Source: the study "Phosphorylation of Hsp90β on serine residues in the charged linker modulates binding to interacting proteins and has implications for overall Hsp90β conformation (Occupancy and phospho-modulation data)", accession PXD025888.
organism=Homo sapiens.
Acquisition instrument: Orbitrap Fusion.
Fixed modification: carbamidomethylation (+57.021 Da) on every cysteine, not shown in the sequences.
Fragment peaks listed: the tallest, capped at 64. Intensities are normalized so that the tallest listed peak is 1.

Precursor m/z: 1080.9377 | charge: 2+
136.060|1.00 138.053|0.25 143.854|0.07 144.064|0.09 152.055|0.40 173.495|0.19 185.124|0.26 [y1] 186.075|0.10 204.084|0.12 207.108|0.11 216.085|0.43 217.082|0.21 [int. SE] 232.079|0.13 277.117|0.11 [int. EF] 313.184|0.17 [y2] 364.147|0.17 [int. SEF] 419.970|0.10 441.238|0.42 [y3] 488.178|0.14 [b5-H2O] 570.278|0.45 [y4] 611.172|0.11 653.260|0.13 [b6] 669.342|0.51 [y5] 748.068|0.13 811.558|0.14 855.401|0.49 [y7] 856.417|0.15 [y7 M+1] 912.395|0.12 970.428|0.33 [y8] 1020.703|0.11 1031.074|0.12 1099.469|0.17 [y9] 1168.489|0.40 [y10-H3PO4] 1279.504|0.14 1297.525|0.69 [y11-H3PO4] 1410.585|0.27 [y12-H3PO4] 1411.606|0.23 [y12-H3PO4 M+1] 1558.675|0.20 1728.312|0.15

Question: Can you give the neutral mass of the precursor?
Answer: With 1.00728 as the proton mass, (m/z − 1.00728) × 2 = 2159.861 Da.

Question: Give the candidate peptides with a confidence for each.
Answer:
1. ASMSEFLES[Phospho]EDGEVEQQR[Label:13C(6)15N(4)] 99%